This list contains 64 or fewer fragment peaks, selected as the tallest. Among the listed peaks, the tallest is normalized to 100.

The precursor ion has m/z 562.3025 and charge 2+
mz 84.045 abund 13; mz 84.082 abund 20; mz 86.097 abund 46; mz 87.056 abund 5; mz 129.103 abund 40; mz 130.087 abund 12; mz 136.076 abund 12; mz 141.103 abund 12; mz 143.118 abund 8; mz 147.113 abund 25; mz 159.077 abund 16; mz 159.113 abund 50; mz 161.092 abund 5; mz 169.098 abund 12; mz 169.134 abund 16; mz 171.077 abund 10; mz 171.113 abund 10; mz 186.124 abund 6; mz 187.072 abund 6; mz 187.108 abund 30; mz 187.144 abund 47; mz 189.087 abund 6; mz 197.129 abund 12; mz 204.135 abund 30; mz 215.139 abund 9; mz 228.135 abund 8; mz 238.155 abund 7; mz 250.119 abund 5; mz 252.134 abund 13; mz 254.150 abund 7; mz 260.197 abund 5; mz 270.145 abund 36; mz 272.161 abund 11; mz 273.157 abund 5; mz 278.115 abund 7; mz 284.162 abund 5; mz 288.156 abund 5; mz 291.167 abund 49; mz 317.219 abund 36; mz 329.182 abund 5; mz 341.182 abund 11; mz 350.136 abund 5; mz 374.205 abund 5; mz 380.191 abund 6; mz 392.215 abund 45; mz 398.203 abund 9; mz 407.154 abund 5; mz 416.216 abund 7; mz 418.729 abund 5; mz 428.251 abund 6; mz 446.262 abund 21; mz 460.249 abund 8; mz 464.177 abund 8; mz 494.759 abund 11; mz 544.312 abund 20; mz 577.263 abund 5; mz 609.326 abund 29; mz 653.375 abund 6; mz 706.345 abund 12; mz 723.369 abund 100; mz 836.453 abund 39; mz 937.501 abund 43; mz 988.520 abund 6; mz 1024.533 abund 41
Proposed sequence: VSTINYEGLK
Match probability: 0.99
Matched intensity: 74%
Backbone bonds with an ion: 9 of 9
Species: Segatella baroniae
Precursor neutral mass: 1122.590 Da
Residues whose order the peaks leave open: none
Peak identities:
84.045 imm(E-H2O)
84.082 imm(K-NH3)
86.097 imm(L/I)
87.056 imm(N)
129.103 y1-H2O
130.087 y1-NH3
136.076 imm(Y)
143.118 int. GL-CO
147.113 y1
159.077 int. EG-CO
159.113 a2
161.092 int. ST-CO
169.098 b2-H2O
171.077 int. ST-H2O
171.113 int. GL
187.072 int. EG
187.108 b2
187.144 int. TI-CO
189.087 int. ST
197.129 int. TI-H2O
215.139 int. TI
228.135 int. IN
250.119 int. NY-CO
260.197 y2
270.145 b3-H2O
278.115 int. NY
288.156 b3
317.219 y3
329.182 int. TIN
350.136 int. YEG
407.154 int. NYE
416.216 int. STIN
418.729 y7++
428.251 y4-H2O
446.262 y4
460.249 y8-H2O++
464.177 int. NYEG
609.326 y5
706.345 y6-NH3
723.369 y6
836.453 y7
937.501 y8
1024.533 y9

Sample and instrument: The material is from Segatella baroniae B14. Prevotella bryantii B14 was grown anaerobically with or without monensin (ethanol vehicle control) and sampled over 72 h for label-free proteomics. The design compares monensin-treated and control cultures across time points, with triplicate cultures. The sample: strain: B14; material: cells; medium: M2-B. The digest was prepared with trypsin. MS instrument: Q Exactive HF | fragmentation: HCD.